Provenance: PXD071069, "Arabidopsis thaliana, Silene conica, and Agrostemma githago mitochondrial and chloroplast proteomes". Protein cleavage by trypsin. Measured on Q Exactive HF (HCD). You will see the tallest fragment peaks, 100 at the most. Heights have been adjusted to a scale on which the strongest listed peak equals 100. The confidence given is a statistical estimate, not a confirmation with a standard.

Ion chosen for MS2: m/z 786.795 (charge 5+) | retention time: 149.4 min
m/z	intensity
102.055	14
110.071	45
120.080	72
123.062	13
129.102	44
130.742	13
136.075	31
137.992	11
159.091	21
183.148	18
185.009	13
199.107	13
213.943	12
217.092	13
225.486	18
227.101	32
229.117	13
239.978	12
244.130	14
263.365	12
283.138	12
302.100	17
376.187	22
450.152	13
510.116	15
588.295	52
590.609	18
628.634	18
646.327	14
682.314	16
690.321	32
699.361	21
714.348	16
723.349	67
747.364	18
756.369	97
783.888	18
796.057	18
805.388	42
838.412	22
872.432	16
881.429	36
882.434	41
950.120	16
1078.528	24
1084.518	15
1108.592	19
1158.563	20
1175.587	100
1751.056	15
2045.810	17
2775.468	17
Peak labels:
1078.528 y10
1175.587 y11 +P
588.295 y11(2+)
682.314 b7
590.609 b17(3+)
690.321 b20(3+) +LGE
1084.518 b21(2+) +V
723.349 b21(3+)
756.369 b22(3+) +V
805.388 b23(3+) +F
838.412 b24(3+) +V
881.429 b25(3+) +E
129.102 y1-18
1158.563 y11-17
199.107 int PE-28
227.101 int PE
229.117 int EV
244.130 int GSV
376.187 int FVE
102.055 immonium E
110.071 immonium H
120.080 immonium F
Candidates:
#1 HEGSVATIGITDHAQDHLGEVVFVELPEANSSVSKEK (confidence 90%)
Chemical formula: C170H269N47O60
Matched intensity: 61%
Neutral mass: 3928.939 Da
Stretches of unproven order: H1-T7, I8-H17, L18-E20, E28-K37